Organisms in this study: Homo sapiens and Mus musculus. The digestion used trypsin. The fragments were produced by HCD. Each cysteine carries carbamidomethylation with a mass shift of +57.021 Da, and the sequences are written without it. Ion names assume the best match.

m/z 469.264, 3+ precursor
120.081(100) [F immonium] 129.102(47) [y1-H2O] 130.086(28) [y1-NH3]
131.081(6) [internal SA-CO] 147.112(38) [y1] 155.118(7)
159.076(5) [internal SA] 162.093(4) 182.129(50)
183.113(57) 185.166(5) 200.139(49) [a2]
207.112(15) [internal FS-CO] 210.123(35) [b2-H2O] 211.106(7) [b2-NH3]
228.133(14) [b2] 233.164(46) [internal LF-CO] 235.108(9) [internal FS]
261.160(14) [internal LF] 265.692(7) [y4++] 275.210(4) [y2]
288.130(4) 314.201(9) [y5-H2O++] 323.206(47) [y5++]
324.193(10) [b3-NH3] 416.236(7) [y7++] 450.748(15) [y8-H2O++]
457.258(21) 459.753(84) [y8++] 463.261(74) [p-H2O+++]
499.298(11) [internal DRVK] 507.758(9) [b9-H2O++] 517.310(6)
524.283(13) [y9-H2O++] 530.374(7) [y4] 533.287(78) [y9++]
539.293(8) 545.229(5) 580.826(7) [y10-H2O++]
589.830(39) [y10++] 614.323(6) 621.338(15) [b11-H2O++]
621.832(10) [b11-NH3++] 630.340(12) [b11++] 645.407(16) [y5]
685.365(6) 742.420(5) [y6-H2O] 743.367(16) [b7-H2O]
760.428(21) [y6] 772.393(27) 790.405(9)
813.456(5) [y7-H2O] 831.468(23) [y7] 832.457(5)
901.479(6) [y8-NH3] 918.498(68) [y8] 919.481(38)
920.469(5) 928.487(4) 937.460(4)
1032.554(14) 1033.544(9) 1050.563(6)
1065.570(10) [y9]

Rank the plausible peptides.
{"QVLFSADDRVKK": 0.99}

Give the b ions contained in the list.
b2 and b11.

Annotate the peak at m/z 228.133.
The ion b2 accounts for m/z 228.133: the first 2 residues (QV), charge 1+.

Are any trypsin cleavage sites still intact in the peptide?
Total missed: 2 (after R9 and K11).